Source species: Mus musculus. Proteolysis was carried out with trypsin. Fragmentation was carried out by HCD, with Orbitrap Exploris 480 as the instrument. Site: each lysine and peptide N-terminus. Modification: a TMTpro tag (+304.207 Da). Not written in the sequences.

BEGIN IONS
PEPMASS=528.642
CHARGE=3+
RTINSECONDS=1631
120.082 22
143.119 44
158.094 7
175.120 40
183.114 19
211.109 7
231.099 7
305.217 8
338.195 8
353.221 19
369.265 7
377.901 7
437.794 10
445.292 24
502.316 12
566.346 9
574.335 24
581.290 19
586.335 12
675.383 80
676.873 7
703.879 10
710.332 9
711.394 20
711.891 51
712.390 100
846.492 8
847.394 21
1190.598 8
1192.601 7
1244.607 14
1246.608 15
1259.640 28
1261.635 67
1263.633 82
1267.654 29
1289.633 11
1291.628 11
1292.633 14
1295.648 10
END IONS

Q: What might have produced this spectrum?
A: {"KHEQMFR": "confident, 99%"}

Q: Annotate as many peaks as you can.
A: y1 = 175.120 | y4 = 581.290 | y5 = 710.332 | y6 = 847.394 | b1++ = 369.265 | b2++ = 437.794 | b3++ = 502.316 | b4++ = 566.346 | y1-NH3 = 158.094 | F immonium = 120.082 | whole tag = 305.217